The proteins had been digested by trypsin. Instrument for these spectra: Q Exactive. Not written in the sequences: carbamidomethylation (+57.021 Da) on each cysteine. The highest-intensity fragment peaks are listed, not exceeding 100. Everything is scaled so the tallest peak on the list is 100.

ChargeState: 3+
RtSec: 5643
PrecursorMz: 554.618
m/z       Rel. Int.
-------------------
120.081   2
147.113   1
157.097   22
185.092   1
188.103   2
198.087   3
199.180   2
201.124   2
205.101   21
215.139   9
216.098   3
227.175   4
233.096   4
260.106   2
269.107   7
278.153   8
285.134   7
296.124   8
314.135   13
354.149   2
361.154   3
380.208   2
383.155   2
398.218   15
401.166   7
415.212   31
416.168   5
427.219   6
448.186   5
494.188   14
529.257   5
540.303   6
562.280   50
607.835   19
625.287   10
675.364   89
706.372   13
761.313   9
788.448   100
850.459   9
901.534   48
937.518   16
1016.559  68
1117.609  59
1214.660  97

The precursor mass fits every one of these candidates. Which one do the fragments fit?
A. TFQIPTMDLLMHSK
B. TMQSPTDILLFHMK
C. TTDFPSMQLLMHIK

B (TMQSPTDILLFHMK). b and y ions matched in the spectrum: 1 for A, 15 for B and 1 for C.

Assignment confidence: near certain, 99%
Fragment ions:
- 788.45: y6
- 1214.66: y10
- 675.36: y5
- 1016.56: y8
- 1117.61: y9
- 562.28: y4
- 901.53: y7
- 415.21: y3
- 157.10: int SP-CO
- 205.10: a2
- 607.84: y10++
- 398.22: int LFH
- 706.37: y12-H2O++
- 314.14: int PTD
- 761.31: b7
- 278.15: y2
- 296.12: int PTD-H2O
- 285.13: int FH
- 269.11: int HM
- 401.17: int SPTD
- 540.30: int PTDIL
- 427.22: int PTDI
- 529.26: int LFHM
- 448.19: b4
- 227.18: int IL
- 233.10: b2
- 216.10: int QS
- 361.15: b3
- 198.09: int QS-H2O
- 199.18: int IL-CO
- 188.10: int QS-CO
- 260.11: int MQ
- 120.08: imm(F)
- 185.09: int SP
- 147.11: y1